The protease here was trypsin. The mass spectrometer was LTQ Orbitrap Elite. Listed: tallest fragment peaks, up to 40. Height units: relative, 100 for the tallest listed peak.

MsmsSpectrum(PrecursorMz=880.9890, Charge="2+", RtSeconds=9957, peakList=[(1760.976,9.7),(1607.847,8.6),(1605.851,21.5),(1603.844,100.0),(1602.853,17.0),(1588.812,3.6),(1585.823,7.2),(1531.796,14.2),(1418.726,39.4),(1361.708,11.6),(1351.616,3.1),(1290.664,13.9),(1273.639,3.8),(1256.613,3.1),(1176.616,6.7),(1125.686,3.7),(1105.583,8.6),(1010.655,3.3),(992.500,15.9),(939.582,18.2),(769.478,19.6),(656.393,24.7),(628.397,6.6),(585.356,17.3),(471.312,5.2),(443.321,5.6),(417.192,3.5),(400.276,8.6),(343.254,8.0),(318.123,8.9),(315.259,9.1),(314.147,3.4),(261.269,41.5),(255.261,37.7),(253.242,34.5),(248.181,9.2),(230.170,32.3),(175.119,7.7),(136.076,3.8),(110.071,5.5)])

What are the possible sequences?
[TMT6plex]-LGANAILGVSMAVC[Carbamidomethyl]R
Chance of being right: 0.99

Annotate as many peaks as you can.
y1 = 175.119, y9 = 992.500, y10 = 1105.583, y11 = 1176.616, y12 = 1290.664, y13 = 1361.708, y14 = 1418.726, b1 = 343.254, b2 = 400.276, b3 = 471.312, b4 = 585.356, b5 = 656.393, b6 = 769.478, b8 = 939.582, b10 = 1125.686, y2-NH3 = 318.123, y3-NH3 = 417.192, y12-NH3 = 1273.639, a1 = 315.259, a3 = 443.321, a5 = 628.397, prec = 1760.976, int GANA = 314.147, intact tag = 230.170